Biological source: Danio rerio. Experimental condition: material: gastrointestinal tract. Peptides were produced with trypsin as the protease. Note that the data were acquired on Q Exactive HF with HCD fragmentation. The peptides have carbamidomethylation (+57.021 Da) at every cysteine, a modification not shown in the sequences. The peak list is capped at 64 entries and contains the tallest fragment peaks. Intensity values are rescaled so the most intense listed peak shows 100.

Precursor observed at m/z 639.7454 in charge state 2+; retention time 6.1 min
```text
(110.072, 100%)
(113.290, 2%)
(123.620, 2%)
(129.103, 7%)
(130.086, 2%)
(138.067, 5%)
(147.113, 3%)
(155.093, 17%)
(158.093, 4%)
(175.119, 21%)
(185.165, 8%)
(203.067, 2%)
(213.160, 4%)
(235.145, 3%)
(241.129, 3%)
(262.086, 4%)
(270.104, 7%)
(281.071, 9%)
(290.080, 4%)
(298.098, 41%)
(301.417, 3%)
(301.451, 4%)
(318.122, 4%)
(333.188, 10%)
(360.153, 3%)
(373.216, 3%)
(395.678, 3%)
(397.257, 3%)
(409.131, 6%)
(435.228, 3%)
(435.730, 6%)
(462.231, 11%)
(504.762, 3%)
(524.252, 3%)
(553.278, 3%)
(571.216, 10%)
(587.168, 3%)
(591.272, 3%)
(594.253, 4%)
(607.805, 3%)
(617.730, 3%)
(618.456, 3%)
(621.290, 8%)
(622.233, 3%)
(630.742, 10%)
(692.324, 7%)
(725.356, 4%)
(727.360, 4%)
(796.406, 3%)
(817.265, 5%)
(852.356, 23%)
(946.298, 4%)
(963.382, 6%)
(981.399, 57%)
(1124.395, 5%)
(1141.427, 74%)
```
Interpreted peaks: 110.072 -> imm. H, 158.093 -> y1-NH3, 175.119 -> y1, 262.086 -> int. CT, 270.104 -> a2, 290.080 -> int. CE, 298.098 -> b2, 333.188 -> y3, 409.131 -> b6(2+), 462.231 -> y4, 571.216 -> y9(2+), 587.168 -> b4, 591.272 -> y5, 630.742 -> prec-H2O(2+), 692.324 -> y6, 817.265 -> b6, 852.356 -> y7, 946.298 -> b7, 963.382 -> y8-H2O, 981.399 -> y8, 1124.395 -> y9-NH3, 1141.427 -> y9
Likeliest peptide: HCECTEEGTR
Chance of being right: 0.99
PTMs: only the fixed ones
Chemical formula: C47H75N17O21S2
Mass error: -0.2 ppm
Share of listed intensity explained: 74%
Source protein: Cullin-associated NEDD8-dissociated protein 1 (cand1, Q802V5)
Location: 939-948
Residues whose order the peaks leave open: G8-T9